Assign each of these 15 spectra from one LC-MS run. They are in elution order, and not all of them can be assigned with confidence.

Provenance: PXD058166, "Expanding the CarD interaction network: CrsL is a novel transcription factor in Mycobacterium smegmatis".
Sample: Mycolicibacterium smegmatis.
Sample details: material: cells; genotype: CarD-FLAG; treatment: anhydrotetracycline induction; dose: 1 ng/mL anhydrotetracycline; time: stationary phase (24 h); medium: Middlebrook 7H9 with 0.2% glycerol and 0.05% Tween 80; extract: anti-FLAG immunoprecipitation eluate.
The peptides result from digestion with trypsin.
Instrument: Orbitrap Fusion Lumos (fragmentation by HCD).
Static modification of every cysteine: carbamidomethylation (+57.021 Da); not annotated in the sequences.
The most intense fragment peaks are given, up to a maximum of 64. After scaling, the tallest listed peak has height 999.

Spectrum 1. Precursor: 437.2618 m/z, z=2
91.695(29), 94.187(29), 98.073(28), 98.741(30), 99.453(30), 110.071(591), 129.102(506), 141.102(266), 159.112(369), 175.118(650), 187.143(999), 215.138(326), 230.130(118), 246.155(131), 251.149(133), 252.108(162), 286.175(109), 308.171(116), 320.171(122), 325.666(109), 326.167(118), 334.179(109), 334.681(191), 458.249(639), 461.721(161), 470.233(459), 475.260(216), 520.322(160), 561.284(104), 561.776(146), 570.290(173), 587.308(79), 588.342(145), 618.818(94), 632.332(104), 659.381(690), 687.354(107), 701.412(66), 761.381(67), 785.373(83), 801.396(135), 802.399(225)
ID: TIAITGAAR
Probability: 0.99
Runners-up: none in contention
Peak assignments: 175.12 -> y1, 187.14 -> a2, 215.14 -> b2, 246.16 -> y2, 286.18 -> b3, 475.26 -> y5, 588.34 -> y6, 659.38 -> y7

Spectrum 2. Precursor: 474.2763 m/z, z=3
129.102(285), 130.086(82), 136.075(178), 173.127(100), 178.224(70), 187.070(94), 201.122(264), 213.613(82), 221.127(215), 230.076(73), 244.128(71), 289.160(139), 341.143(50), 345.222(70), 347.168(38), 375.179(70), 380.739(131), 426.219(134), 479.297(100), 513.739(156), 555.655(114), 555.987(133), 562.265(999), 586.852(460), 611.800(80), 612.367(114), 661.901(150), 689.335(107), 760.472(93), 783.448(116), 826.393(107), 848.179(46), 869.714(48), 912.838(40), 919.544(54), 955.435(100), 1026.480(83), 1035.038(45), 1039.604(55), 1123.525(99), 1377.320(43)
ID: TFPRPALIVHGGR
Probability: 0.90
Runners-up: none in contention
Peak assignments: 213.61 -> y4(2+), 221.13 -> a2, 289.16 -> y3, 426.22 -> y4, 586.85 -> y11(2+), 783.45 -> b7, 919.54 -> y9
Apparently also in the isolation window: ISVPAEHEQWAR [z=3] - 201.12 -> b2, 689.34 -> y5, 826.39 -> y6, 955.44 -> y7, 1123.53 -> y9

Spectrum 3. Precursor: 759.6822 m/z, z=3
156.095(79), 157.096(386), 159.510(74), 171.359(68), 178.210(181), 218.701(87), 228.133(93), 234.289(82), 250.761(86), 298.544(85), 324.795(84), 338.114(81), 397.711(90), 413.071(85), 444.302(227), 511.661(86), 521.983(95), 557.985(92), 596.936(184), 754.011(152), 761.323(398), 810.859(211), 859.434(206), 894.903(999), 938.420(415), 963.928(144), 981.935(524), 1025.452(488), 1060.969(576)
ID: GVASSSPAVWCNSDADNDRLR
Probability: 0.90
Runners-up: none in contention
Peak assignments: 157.10 -> b2, 228.13 -> b3, 444.30 -> y3, 761.32 -> y12(2+), 810.86 -> y13(2+), 859.43 -> y7, 894.90 -> y15(2+), 938.42 -> y16(2+), 981.94 -> y17(2+), 1025.45 -> y18(2+), 1060.97 -> y19(2+)

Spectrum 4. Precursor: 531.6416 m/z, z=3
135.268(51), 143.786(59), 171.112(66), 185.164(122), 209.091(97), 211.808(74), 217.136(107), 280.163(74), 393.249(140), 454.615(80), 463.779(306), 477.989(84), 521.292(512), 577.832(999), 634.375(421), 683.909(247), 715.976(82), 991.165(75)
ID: EPVIIDRPIQTVGR
Probability: 0.90
Runners-up: none in contention
Peak assignments: 209.09 -> b2-18, 463.78 -> y8(2+), 521.29 -> y9(2+), 577.83 -> y10(2+), 634.38 -> y11(2+), 683.91 -> y12(2+)

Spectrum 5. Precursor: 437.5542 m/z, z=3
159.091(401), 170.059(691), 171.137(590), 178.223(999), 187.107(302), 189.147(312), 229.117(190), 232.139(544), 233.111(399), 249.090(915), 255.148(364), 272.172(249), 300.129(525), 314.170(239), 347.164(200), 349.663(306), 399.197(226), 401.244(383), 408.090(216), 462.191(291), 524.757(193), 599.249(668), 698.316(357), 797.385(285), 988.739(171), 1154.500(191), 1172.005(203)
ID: WLDVVVHDDGR
Probability: 0.99
Runners-up: none in contention
Peak assignments: 159.09 -> imm(W), 232.14 -> y2, 272.17 -> a2, 300.13 -> y5(2+), 314.17 -> int DVV, 347.16 -> y3, 349.66 -> y6(2+), 399.20 -> y7(2+), 462.19 -> y4, 599.25 -> y5, 698.32 -> y6, 797.39 -> y7

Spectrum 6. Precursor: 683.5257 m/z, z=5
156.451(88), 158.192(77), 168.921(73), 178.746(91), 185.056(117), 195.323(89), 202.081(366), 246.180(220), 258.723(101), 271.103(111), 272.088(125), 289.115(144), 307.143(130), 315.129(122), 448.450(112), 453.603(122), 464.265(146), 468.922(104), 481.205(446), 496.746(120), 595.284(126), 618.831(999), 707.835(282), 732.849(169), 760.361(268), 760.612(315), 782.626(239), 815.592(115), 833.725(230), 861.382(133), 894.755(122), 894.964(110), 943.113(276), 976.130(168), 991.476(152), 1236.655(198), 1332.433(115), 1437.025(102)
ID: SNSAQVTDIEQNKTDFM[Oxidation]HDPPDADRLPEVK
Probability: 0.60
Runners-up: none in contention
Peak assignments: 185.06 -> b2-17, 202.08 -> b2, 246.18 -> y2, 271.10 -> b3-18, 272.09 -> b3-17, 289.12 -> b3, 464.27 -> y8(2+), 618.83 -> y11(2+), 943.11 -> y24(3+), 976.13 -> y25(3+), 1236.66 -> y11

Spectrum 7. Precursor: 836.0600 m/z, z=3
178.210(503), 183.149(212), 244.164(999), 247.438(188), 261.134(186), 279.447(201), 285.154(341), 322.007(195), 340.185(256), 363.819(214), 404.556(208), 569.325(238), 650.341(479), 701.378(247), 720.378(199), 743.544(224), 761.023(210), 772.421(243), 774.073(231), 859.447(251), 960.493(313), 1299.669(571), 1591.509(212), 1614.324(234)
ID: DDDTTSTAVEATPIETSADSAALPK
Probability: 0.90
Runners-up: none in contention
Peak assignments: 244.16 -> y2, 340.19 -> int PIE, 569.33 -> y6-17, 650.34 -> y13(2+), 701.38 -> y7, 772.42 -> y8, 859.45 -> y9, 960.49 -> y10, 1299.67 -> y13

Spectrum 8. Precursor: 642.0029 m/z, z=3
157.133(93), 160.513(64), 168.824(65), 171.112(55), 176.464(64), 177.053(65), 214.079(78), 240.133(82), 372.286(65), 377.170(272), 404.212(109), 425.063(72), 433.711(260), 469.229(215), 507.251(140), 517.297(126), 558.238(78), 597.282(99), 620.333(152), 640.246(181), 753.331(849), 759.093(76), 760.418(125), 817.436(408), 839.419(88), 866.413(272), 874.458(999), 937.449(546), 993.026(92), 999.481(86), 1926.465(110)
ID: AHGCDVLIALGGGSVIDAAK
Probability: 0.90
Runners-up: none in contention
Peak assignments: 171.11 -> int LG, 377.17 -> b7(2+), 404.21 -> y4, 433.71 -> b8(2+), 469.23 -> b9(2+), 517.30 -> y5, 640.25 -> b6, 753.33 -> b7, 760.42 -> y8, 817.44 -> y9, 866.41 -> b8, 874.46 -> y10, 937.45 -> b9

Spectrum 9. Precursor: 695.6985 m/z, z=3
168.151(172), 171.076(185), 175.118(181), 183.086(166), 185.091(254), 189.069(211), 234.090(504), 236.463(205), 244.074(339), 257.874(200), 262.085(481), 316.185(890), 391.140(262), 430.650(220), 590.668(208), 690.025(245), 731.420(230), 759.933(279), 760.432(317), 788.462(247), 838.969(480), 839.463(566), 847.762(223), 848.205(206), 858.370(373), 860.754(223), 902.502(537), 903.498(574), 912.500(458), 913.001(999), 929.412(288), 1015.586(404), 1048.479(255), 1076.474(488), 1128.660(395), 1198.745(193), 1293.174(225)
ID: CTFGTGSFVLLNTGKDIVR
Probability: 0.99
Runners-up: none in contention
Peak assignments: 175.12 -> y1, 234.09 -> a2, 244.07 -> b2-18, 262.09 -> b2, 391.14 -> b3-18, 690.03 -> p-17(3+), 731.42 -> y13(2+), 759.93 -> y14(2+), 760.43 -> y14(2+) iso1, 788.46 -> y7, 838.97 -> y16(2+), 839.46 -> y16(2+) iso1, 902.50 -> y8, 903.50 -> y17-18(2+), 912.50 -> y17(2+), 1015.59 -> y9, 1128.66 -> y10
Apparently also in the isolation window: ASHEASQFAFPSL [z=2] - 316.19 -> y3, 858.37 -> b8, 929.41 -> b9, 1076.47 -> b10

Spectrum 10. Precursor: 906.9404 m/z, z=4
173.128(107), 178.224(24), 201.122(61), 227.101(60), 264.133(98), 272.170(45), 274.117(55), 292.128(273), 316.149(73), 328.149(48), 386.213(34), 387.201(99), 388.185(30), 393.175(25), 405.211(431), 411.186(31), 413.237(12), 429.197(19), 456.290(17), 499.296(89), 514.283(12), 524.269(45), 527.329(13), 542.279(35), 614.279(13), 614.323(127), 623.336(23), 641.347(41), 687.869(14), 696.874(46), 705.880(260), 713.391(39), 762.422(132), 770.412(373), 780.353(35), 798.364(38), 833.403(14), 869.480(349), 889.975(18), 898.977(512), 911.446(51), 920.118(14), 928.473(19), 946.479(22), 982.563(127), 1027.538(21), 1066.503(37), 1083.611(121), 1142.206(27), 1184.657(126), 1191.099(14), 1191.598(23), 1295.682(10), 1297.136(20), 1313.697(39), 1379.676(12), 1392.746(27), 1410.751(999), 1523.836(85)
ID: TVDIGGYYYPDPEKTSEVMRPSKTFNTTLESV
Probability: 0.60
Runners-up: none in contention
Peak assignments: 173.13 -> a2, 201.12 -> b2, 316.15 -> b3, 911.45 -> y16-17(2+), 1142.21 -> y30(3+), 1191.10 -> y21(2+), 1191.60 -> y21(2+) iso1, 1297.14 -> y23(2+)

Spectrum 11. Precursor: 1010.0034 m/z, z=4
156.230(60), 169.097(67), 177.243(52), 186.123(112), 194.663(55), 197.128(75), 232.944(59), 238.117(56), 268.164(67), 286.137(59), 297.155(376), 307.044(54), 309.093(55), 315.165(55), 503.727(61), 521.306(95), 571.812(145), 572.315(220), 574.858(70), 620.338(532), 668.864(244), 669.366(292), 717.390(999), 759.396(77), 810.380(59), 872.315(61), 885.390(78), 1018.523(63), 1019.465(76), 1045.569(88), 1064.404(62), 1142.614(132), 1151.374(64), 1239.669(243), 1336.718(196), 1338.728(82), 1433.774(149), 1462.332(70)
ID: LGDEDVTDDPWRDPSAPVALGTPAQPPPPPVYVNAPTGK
Probability: 0.60
Runners-up: none in contention
Peak assignments: 169.10 -> int AP, 186.12 -> y2-18, 197.13 -> int PV, 268.16 -> int APV, 286.14 -> b3, 297.16 -> int PAQ, 571.81 -> y11(2+), 620.34 -> y12(2+), 668.86 -> y13(2+), 669.37 -> y13(2+) iso1, 717.39 -> y14(2+), 1045.57 -> y10, 1142.61 -> y11, 1239.67 -> y12, 1336.72 -> y13, 1433.77 -> y14

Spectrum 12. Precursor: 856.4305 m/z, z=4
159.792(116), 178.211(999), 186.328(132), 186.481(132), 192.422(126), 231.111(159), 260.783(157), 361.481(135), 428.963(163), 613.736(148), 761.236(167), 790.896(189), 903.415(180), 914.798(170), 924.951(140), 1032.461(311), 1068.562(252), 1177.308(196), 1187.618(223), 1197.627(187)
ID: APQQTDYVEPGTTVELLFVAANDSTEGSNKLK
Probability: 0.60
Runners-up: none in contention
Peak assignments: 790.90 -> y15(2+), 903.42 -> b8, 1032.46 -> b9, 1068.56 -> y20(2+), 1187.62 -> y23-17(2+)

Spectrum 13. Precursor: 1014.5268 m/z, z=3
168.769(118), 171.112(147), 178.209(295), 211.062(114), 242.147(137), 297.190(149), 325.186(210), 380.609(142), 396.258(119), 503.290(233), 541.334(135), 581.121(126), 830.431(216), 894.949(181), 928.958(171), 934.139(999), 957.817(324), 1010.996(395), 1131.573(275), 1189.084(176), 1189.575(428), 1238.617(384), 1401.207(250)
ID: AVAPGGLVDQITMEGGLLDRLTTDDGALSR
Probability: 0.90
Runners-up: none in contention
Peak assignments: 171.11 -> b2, 242.15 -> b3, 325.19 -> int VAPG, 503.29 -> y5, 830.43 -> y16(2+), 894.95 -> y17(2+), 934.14 -> y27(3+), 957.82 -> y28(3+), 1011.00 -> y19(2+), 1131.57 -> y21(2+), 1189.08 -> y22(2+), 1189.58 -> y22(2+) iso1, 1238.62 -> y23(2+)

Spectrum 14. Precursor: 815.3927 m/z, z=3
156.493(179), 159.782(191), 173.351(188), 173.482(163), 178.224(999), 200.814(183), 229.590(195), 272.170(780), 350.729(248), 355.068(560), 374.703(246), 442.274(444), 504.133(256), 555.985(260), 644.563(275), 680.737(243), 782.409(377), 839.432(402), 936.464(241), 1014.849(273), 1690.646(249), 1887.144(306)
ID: GSNAMGLLQTLMTDGDGPDGAGIPR
Probability: 0.60
Runners-up: none in contention
Peak assignments: 272.17 -> y2, 442.27 -> y4, 782.41 -> y8, 839.43 -> y9, 936.46 -> y10-18

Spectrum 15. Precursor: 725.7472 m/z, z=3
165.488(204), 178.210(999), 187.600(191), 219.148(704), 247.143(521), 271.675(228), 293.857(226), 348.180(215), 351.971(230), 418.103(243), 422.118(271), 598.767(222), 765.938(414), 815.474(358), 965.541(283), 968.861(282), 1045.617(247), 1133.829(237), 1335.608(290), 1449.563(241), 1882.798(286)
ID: VFAEVVDITGVVLTKLDGTAK
Probability: 0.60
Runners-up: none in contention
Peak assignments: 219.15 -> a2, 247.14 -> b2, 765.94 -> y15(2+), 815.47 -> y16(2+), 1045.62 -> y10